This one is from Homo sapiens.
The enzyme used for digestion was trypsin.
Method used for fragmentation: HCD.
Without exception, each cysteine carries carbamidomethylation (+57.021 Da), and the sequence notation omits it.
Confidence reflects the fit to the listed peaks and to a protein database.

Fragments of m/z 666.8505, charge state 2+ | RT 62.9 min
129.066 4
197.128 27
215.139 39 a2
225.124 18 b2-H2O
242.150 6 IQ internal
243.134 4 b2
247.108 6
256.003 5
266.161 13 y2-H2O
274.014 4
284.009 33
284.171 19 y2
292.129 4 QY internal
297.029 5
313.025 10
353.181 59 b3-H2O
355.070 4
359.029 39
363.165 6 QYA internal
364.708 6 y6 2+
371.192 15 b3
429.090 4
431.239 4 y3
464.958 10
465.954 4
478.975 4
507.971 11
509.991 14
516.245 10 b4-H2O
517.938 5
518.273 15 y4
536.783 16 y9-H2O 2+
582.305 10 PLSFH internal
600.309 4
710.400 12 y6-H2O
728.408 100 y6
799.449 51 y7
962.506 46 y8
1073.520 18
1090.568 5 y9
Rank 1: EIQYAPLSFHK [very high, 99%]
Modifications: none | Calculated mass: 1331.6874 Da | Protein's organism: Homo sapiens | Neutral mass: 1331.686 Da | Order not fixed by the main ion series: E1-I2, P6-L7, H10-K11